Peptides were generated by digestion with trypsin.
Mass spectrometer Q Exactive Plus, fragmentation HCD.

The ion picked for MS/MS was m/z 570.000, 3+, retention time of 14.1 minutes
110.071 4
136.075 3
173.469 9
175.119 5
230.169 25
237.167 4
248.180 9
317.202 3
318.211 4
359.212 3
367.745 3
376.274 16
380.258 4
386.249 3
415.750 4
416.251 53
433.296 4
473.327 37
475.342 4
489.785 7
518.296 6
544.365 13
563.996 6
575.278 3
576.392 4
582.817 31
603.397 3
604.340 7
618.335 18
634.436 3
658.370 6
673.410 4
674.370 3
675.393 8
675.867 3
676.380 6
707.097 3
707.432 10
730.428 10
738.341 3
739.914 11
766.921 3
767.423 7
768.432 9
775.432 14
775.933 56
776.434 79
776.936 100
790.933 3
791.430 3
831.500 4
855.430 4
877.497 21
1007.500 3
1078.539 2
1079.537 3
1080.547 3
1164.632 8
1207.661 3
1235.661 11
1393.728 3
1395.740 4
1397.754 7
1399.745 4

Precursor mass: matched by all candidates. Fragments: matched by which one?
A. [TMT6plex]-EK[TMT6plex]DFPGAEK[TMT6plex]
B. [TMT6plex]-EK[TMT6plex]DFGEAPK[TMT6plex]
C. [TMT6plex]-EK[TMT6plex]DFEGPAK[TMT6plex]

B, peptide [TMT6plex]-EK[TMT6plex]DFGEAPK[TMT6plex].

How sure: 99%
Identified fragments:
ion	m/z
b3++	416.251
y2+	473.327
b6++	582.817
cleaved tag	230.169
y6+	877.497
b7++	618.335
y1+	376.274
y3+	544.365
b7+	1235.661
y5+	730.428
y8++	675.393
b6+	1164.632
b4++	489.785
p-H2O+++	563.996
b5++	518.296
y4+	673.410
b3+	831.500
y2++	237.167
b1+	359.212
a7+	1207.661